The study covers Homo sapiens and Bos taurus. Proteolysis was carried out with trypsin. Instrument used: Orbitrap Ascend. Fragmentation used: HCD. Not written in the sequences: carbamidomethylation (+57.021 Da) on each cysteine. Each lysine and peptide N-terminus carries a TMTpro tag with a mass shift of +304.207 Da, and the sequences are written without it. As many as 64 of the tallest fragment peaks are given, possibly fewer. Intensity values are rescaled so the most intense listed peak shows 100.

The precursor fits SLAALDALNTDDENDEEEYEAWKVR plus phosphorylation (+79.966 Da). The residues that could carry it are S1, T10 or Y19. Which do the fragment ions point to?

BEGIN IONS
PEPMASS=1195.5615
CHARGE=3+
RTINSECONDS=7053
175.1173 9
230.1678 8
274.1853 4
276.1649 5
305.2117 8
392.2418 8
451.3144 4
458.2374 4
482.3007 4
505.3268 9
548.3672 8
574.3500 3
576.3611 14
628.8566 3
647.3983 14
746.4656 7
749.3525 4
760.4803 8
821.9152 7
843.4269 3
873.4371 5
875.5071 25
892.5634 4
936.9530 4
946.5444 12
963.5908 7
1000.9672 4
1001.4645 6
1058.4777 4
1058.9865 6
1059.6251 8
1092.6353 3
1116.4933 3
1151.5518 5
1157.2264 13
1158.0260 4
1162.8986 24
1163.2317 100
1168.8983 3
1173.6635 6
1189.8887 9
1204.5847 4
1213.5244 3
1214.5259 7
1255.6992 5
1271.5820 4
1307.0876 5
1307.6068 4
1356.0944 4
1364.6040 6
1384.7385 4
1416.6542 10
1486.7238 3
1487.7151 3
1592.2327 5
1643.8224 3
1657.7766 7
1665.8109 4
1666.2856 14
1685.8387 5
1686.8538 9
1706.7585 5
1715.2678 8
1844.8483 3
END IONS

The fragment evidence, b3+ at 576.3611, b4+ at 647.3983 and b6+ at 875.5071, agrees with T10 but not with S1. Ion(s) y10++ at 821.9152, y13++ at 1000.9672 and y7+ at 1255.6992: match for T10, no match for Y19. The modification is assigned to T10: SLAALDALNT[Phospho]DDENDEEEYEAWKVR.

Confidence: almost certain
Peak annotations:
175.1173,y1+
274.1853,y2+
305.2117,tag ion
392.2418,b1+
482.3007,y5++
505.3268,b2+
548.3672,a3+
576.3611,b3+
647.3983,b4+
760.4803,b5+
821.9152,y10++
875.5071,b6+
892.5634,y4+
946.5444,b7+
963.5908,y5+
1000.9672,y13++
1001.4645,y13++ isotope
1058.4777,y14++
1058.9865,y14++ isotope
1059.6251,b8+
1092.6353,y6+
1162.8986,precursor-H3PO4+++
1173.6635,b9+
1189.8887,precursor-NH3+++
1214.5259,y17-H3PO4++
1255.6992,y7+
1384.7385,y8+
1844.8483,b15-H3PO4+